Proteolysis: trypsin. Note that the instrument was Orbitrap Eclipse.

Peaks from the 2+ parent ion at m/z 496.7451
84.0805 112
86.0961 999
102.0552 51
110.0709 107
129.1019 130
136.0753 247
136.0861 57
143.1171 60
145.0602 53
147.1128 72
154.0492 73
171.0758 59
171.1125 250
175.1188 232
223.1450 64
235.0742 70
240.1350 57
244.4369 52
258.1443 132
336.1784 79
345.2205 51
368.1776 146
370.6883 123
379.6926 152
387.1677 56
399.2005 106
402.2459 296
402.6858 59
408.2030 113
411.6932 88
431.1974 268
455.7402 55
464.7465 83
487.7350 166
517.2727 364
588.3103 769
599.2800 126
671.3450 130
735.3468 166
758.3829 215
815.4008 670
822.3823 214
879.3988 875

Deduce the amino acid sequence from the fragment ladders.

A neutral mass of 991.476 Da follows from the precursor at m/z 496.7451 with charge 2+.

From the C-terminus, the y series, with water plus one proton (19.018) as its origin:
y1 175.1188: +156.1010 = R
y3 402.2459: +227.1271 = possibly A + R, or L/I + N, or Q + V
y4 517.2727: +115.0268 = D
y5 588.3103: +71.0376 = A
y6 735.3468: +147.0365 = M(+15.99)
y7 822.3823: +87.0355 = S
y8 879.3988: +57.0165 = G
Difference between MH+ and the last y ion: 113.08 = L/I

b series from the N-terminal end, starting value H+ (1.007):
b2 171.1125: +170.1052 = possibly A + V, or G + L/I
b3 258.1443: +87.0318 = S

These steps get as far as LGSM[Oxidation]AD{227.1271}R, leaving the gaps open. L = Leu or Ile.

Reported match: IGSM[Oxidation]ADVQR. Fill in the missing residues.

227.1271: VQ, 227.127 by calculation
Its calculated mass is 991.476 Da, and the precursor gives 991.476.

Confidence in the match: 0.99
Peak identities:
| m/z | ion |
|---|---|
| 86.10 | immonium L/I |
| 879.40 | y8 |
| 588.31 | y5 |
| 815.40 | y8-CH4SO |
| 517.27 | y4 |
| 402.25 | y3 |
| 431.20 | y8-H2O²⁺ |
| 171.11 | b2 |
| 175.12 | y1 |
| 758.38 | y7-CH4SO |
| 822.38 | y7 |
| 735.35 | y6 |
| 487.74 | precursor-H2O²⁺ |
| 379.69 | y7-CH4SO²⁺ |
| 368.18 | y6²⁺ |
| 258.14 | b3 |
| 671.35 | y6-CH4SO |
| 411.69 | y7²⁺ |
| 464.75 | precursor-CH4SO²⁺ |
| 336.18 | y6-CH4SO²⁺ |
| 235.07 | internal-SM[Oxidation] |
| 143.12 | a2 |
| 402.69 | y7-H2O²⁺ |
| 240.14 | b3-H2O |
| 387.17 | b4-H2O |
| 145.06 | internal-GS |